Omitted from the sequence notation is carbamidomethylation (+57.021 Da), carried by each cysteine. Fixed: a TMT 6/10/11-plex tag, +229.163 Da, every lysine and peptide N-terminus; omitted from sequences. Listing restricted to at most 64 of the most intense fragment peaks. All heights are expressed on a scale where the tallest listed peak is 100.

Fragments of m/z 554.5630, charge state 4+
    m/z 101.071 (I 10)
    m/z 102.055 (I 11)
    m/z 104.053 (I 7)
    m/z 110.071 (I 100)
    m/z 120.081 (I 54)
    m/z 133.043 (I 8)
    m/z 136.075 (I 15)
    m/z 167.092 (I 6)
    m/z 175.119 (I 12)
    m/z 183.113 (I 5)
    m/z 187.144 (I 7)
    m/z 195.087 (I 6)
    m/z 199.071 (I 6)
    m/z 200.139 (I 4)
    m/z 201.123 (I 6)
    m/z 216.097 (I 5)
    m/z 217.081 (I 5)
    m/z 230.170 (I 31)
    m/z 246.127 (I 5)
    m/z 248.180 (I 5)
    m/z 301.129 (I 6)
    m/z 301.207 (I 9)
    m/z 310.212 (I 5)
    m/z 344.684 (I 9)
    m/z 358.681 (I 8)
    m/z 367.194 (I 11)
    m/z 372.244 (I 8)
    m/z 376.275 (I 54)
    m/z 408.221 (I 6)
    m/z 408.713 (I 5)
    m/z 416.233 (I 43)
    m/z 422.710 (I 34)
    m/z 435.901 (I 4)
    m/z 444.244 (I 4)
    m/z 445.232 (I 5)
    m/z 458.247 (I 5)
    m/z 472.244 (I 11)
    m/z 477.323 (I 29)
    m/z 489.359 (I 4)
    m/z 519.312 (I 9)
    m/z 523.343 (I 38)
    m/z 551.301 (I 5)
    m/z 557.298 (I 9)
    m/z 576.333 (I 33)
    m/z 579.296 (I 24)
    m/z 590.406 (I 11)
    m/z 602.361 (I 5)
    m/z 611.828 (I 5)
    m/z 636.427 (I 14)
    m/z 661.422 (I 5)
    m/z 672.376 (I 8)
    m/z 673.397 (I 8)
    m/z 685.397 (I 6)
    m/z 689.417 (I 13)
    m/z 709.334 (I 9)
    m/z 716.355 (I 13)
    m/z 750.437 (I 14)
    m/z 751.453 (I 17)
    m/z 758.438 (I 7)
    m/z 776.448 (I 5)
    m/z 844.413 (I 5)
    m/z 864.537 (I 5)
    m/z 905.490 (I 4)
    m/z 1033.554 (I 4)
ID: ADYHQVLGHTLDIFK
Probability: 0.99
Formula: C97[13C]8H161N23[15N]2O27
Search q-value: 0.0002
From protein: DNA topoisomerase 3-beta-1 (Top3b, Q9Z321)
Location: 576-590
Protein's organism: Mus musculus
Measured neutral mass: 2214.223 Da
Ion assignments: 101.071 = imm Q, 110.071 = imm H, 120.081 = imm F, 136.075 = imm Y, 167.092 = int(GH-CO), 195.087 = int(GH), 230.170 = intact tag, 301.129 = int(YH), 301.207 = b1, 358.681 = b4 2+, 376.275 = y1, 416.233 = b2, 422.710 = b5 2+, 472.244 = b6 2+, 523.343 = y2, 551.301 = a3, 557.298 = b8 2+, 579.296 = b3, 636.427 = y3, 716.355 = b4, 750.437 = y11 2+, 751.453 = y4, 844.413 = b5, 864.537 = y5
Looks chimeric with: AAFGLSEAGFNTACLTK, charge 4, m/z 554.80; its peaks: 372.244 = b2, 477.323 = y2, 519.312 = b3, 576.333 = b4, 590.406 = y3, 689.417 = b5, 776.448 = b6, 905.490 = b7, 1033.554 = b9

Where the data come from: In terms of species, the sample is from Mus musculus. Recorded for this sample: material: primary lung fibroblasts; tmt channels: control, hypoosmotic, hyperosmotic, low temperature, high temperature (duplicates) mixed in one run. Proteins were cut into peptides with trypsin. Instrument: Q Exactive; fragmentation: HCD.